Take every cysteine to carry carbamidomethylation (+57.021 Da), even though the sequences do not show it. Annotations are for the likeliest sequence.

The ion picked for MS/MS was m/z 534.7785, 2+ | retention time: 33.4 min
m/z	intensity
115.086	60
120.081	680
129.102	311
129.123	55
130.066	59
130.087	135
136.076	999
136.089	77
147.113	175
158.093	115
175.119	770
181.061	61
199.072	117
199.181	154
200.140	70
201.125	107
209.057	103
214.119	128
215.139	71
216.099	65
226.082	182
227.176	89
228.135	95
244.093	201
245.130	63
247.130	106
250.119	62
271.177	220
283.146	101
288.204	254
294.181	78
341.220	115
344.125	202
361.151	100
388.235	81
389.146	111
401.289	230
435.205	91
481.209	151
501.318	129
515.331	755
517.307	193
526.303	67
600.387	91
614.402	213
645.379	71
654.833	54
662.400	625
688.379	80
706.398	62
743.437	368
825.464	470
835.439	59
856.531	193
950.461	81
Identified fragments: y1 = 175.12, y2 = 288.20, y3 = 401.29, y4 = 515.33, y5 = 662.40, y6 = 825.46, b2 = 244.09, y1-NH3 = 158.09, y2-NH3 = 271.18, y5-NH3 = 645.38, b2-H2O = 226.08, b3-H2O = 389.15, a2 = 216.10, internal LL-CO = 199.18, internal NL-CO = 200.14, internal LL = 227.18, internal NL = 228.14, internal NLL = 341.22, imm F = 120.08, imm Y = 136.08
Sequences that fit:
1. ENYFNLLR (prob. 0.99)
PTMs: none; Formula: C49H73N13O14; Explained intensity: 61%; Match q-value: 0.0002

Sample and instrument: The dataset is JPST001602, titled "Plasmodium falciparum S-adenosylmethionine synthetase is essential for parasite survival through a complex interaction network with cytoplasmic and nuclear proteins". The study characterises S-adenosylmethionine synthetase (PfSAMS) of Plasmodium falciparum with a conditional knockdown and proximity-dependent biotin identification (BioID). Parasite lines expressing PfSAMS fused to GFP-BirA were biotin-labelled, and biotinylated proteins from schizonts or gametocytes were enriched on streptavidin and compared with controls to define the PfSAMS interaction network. Enzyme: trypsin. The technique used to fragment the peptides was HCD.